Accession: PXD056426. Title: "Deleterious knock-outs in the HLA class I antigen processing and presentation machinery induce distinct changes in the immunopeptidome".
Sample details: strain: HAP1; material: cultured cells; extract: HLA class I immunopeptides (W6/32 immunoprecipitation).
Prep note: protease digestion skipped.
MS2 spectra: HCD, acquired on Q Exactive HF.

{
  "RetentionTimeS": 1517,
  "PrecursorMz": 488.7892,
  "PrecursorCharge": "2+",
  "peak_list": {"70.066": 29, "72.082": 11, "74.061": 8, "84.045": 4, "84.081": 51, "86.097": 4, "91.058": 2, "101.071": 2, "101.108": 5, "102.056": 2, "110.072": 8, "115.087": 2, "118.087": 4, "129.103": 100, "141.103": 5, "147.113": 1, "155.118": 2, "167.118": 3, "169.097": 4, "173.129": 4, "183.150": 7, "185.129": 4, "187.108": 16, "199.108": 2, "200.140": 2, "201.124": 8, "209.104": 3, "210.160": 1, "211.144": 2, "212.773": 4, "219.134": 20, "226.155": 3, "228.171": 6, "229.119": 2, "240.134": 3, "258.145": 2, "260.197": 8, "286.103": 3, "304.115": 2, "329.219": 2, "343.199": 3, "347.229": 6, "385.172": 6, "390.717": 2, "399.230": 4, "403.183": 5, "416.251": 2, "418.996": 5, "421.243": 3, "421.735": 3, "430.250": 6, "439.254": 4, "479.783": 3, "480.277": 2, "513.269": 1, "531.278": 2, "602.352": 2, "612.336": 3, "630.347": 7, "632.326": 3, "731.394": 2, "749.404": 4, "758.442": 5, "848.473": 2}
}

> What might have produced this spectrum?
#1 KVDSTVKTV - 99%

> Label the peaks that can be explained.
y1: 118.087
y2: 219.134
y3: 347.229
y7: 749.404
y8: 848.473
b2: 228.171
b3: 343.199
b5: 531.278
b6: 630.347
b7: 758.442
b8(2+): 430.250
y2-H2O: 201.124
y3-H2O: 329.219
y7-H2O: 731.394
b2-H2O: 210.160
b2-NH3: 211.144
b5-H2O: 513.269
b6-H2O: 612.336
b8-H2O(2+): 421.243
b8-NH3(2+): 421.735
a1: 101.108
a6: 602.352
parent-H2O(2+): 479.783
parent-NH3(2+): 480.277
DST-H2O internal: 286.103
DST internal: 304.115
VDST internal: 403.183
STVK internal: 416.251
V immonium: 72.082
T immonium: 74.061
K-NH3 immonium: 84.081

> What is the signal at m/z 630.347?
m/z 630.347 is identified as b6, representing the first 6 residues (KVDSTV), charge 1+.

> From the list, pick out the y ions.
y1, y2, y3, y7 and y8.

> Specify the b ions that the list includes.
b2, b3, b5, b6, b7 and b8.